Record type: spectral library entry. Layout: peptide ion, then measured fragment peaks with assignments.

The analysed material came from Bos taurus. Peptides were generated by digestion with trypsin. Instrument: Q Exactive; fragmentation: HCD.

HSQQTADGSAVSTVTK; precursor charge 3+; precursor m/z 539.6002
147.113 26 y1
159.076 13
175.119 12
177.087 7
177.102 100
187.072 8
187.108 10
205.097 30
211.107 8
215.104 8
215.848 52
225.098 10 b2
226.082 9
228.135 28
241.082 7
244.166 10
245.076 7
246.156 22
248.160 8 y2
258.146 7 internal SAV
274.121 16
282.629 21 b5-H2O++
291.634 10 b5++
303.980 16
343.234 26
379.654 11
402.198 18
481.215 12 b4
483.201 8 b10-H2O++
516.288 16
517.225 15
530.247 7
531.258 9
535.311 31 y5
536.301 8
564.251 15 b5-H2O
582.265 10 b5
634.374 28 y6
646.253 10
647.270 13
650.295 9
653.300 8 b6
676.320 9 b14-H2O++
686.328 8
705.414 17 y7
750.327 17
751.330 23
757.302 16
758.302 23
765.328 8
775.312 22
776.307 33
805.357 23
806.356 26
807.347 13 b8-H2O
836.411 8
850.402 17
861.423 12
864.398 11
894.372 9 b9-H2O
920.433 8
964.487 10 y10
965.400 12 b10-H2O
979.425 7
Confidence: firm

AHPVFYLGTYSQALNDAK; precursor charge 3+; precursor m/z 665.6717
147.113 16 y1
157.134 11
169.134 12
175.119 18
177.102 18
181.108 16 a2
192.077 18
197.129 10
199.181 16
201.123 10 y2-NH3
205.098 20
209.103 68 b2
218.150 16 y2
219.150 18
227.175 13
233.165 76
249.123 13
261.160 99
276.134 34
303.990 27
344.197 13 internal PVF
412.220 10
440.213 16
447.218 21 y4
457.743 41
468.292 14
486.252 29
507.260 15 internal PVFY
532.291 100
535.786 24
539.284 12
552.290 23 b5
560.304 32 y5
584.284 10 y11++
584.783 15 y11++ 13C
605.288 11
631.340 49 y6
656.845 10
680.336 23
702.402 26
715.353 38 b6
718.364 10 b13++
742.375 20 y7-NH3
759.398 19 y7
775.392 14
808.394 44
828.445 19 b7
829.439 21
846.431 70 y8
850.477 15
885.463 21 b8
907.484 60
914.476 52
968.495 27 b9-H2O
971.499 75
986.515 22 b9
1006.562 11
1009.491 19 y9
1053.503 10
1054.521 15
1070.564 31
1149.556 15 b10
1150.545 10 y11-NH3
1167.572 17 y11
Confidence: firm

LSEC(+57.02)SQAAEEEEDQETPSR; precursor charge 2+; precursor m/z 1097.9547
216.130 100
303.978 23
312.158 10 b3-H2O
359.205 95 y3
419.422 8
428.000 8
460.252 47 y4
589.296 14 y5
645.229 9
673.388 12
717.357 24 y6
758.316 11 b7-H2O
776.329 17 b7
832.389 21 y7
961.422 18 y8
1090.464 31 y9
1091.484 19
1219.498 46 y10
1348.547 48 y11
1419.589 69 y12
1490.633 50 y13
1618.661 13 y14
1705.726 15 y15
1706.755 16
Confidence: firm